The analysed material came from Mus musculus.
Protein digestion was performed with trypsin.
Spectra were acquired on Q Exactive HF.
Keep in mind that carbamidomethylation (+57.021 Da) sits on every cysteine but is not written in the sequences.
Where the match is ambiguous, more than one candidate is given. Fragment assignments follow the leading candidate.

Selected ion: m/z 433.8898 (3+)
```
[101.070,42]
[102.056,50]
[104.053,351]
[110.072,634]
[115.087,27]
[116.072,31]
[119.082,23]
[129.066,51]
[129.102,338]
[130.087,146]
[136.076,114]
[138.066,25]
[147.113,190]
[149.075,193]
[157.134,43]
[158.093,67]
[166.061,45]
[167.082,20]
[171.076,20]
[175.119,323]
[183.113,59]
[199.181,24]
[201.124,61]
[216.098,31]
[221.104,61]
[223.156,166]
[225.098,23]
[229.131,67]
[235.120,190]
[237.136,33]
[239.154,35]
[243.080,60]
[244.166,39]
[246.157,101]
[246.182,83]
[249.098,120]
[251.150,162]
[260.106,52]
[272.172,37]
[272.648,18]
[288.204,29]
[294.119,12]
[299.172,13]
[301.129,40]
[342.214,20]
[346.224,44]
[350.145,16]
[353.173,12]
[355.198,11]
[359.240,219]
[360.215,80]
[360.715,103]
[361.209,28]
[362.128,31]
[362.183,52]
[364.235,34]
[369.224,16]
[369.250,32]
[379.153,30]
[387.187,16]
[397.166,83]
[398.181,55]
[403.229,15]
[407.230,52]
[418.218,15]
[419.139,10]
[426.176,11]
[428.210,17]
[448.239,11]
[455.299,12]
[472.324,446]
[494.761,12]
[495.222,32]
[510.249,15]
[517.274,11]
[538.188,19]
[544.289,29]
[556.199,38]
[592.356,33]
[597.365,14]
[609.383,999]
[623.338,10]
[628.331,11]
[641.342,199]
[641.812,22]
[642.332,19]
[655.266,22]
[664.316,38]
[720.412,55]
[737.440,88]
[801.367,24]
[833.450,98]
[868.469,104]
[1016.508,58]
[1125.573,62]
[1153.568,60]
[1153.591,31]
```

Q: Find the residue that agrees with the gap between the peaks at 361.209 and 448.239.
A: For a gap of 87.030, the match is serine (S), with residue mass 87.032.

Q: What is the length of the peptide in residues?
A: Its length is 12 residues.

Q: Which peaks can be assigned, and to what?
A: 147.113 -> y1+ | 246.182 -> y2+ | 361.209 -> y3+ | 448.239 -> y4+ | 664.316 -> y6+ | 216.098 -> b2+ | 129.102 -> y1-H2O+ | 130.087 -> y1-NH3+ | 428.210 -> parent-NH3+++ | 102.056 -> imm E | 110.072 -> imm H

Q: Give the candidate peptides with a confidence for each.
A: TNALVHSESDVK
Probability: 99%
Close rivals: none found
Likely interfering peptide: MQHLIAR/2 at m/z 434.75, with 175.119 -> y1+ | 246.157 -> y2+ | 260.106 -> b2+ | 359.240 -> y3+ | 397.166 -> b3+ | 472.324 -> y4+ | 510.249 -> b4+ | 609.383 -> y5+ | 623.338 -> b5+ | 737.440 -> y6+